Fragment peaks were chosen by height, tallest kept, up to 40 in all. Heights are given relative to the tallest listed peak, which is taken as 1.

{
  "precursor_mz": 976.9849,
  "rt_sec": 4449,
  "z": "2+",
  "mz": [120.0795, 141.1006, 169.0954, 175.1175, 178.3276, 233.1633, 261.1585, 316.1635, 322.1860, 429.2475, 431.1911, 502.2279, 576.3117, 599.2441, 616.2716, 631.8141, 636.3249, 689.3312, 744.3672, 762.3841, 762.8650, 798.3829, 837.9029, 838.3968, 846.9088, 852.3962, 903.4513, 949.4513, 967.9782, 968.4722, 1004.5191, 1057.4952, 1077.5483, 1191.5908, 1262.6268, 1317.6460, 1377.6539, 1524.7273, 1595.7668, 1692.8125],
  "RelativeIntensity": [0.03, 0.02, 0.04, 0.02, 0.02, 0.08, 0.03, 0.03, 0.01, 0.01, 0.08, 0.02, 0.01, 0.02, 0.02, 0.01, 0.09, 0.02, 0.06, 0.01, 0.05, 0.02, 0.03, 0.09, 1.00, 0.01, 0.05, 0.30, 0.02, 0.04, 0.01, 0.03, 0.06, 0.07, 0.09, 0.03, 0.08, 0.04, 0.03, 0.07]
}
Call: FLPAFDANKPTDQWFR
Est. probability: 0.99
Elemental formula: C93H129N23O24
Theoretical neutral mass: 1951.9581 Da
Matched intensity: 98%
Bonds covered: 13 of 15
Order not fixed by the main ion series: T11-D12, Q13-W14
Peak identities: 175.1175 -> y1; 322.1860 -> y2; 636.3249 -> y4; 852.3962 -> y6; 949.4513 -> y7; 1077.5483 -> y8; 1191.5908 -> y9; 1262.6268 -> y10; 631.8141 -> y10(2+); 1377.6539 -> y11; 689.3312 -> y11(2+); 1524.7273 -> y12; 762.8650 -> y12(2+); 1595.7668 -> y13; 798.3829 -> y13(2+); 1692.8125 -> y14; 846.9088 -> y14(2+); 903.4513 -> y15(2+); 261.1585 -> b2; 429.2475 -> b4; 576.3117 -> b5; 762.3841 -> b7; 1004.5191 -> b9; 1317.6460 -> b12; 837.9029 -> y14-18(2+); 838.3968 -> y14-17(2+); 744.3672 -> b7-18; 233.1633 -> a2; 967.9782 -> parent-18(2+); 968.4722 -> parent-17(2+); 141.1006 -> int(PA-28); 169.0954 -> int(PA); 316.1635 -> int(PAF); 431.1911 -> int(PAFD); 502.2279 -> int(PAFDA); 616.2716 -> int(PAFDAN); 120.0795 -> F immonium

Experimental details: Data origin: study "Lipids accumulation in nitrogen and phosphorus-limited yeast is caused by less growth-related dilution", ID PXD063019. Organisms in this study: Yarrowia lipolytica and Rhodotorula toruloides. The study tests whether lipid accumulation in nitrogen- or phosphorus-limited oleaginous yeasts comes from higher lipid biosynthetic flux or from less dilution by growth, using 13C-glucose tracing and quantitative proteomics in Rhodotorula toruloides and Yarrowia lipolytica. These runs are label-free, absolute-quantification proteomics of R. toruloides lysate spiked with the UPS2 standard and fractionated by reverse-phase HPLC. Sample details: strain: IFO0880; material: cells; method: label-free data-dependent acquisition, Orbitrap Fusion Lumos. The digestion used trypsin. Frag. method: HCD.